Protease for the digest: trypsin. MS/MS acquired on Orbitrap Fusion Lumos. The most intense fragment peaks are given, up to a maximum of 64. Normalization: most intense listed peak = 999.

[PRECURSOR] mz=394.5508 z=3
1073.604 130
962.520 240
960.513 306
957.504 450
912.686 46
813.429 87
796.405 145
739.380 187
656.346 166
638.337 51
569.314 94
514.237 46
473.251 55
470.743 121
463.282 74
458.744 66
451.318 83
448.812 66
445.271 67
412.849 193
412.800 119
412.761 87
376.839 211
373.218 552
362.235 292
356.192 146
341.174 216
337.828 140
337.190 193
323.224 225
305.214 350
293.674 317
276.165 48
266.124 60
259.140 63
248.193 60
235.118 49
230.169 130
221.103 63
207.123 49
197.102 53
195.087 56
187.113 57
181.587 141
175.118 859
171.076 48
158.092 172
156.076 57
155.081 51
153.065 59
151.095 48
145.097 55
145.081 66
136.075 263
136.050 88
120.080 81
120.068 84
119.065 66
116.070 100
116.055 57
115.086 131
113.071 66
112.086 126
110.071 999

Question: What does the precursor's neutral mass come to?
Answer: Neutral mass = 3 × (m/z − 1.00728) = 1180.631 Da.

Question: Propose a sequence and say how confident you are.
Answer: [TMTpro]-GM[Oxidation]SGRPTR (0.99)

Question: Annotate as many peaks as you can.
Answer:
175.118,y1
373.218,y3
305.214,tag ion
293.674,y5 2+
362.235,b1
337.190,y6 2+
158.092,y1-NH3
656.346,y6-NH3
356.192,y3-NH3
112.086,Imm-R-NH3
569.314,y5-NH3
445.271,b2-CH4SO
259.140,y2-NH3
187.113,y3 2+
276.165,y2

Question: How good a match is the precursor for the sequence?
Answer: theoretical_mz=394.5509; error=-0.1 ppm.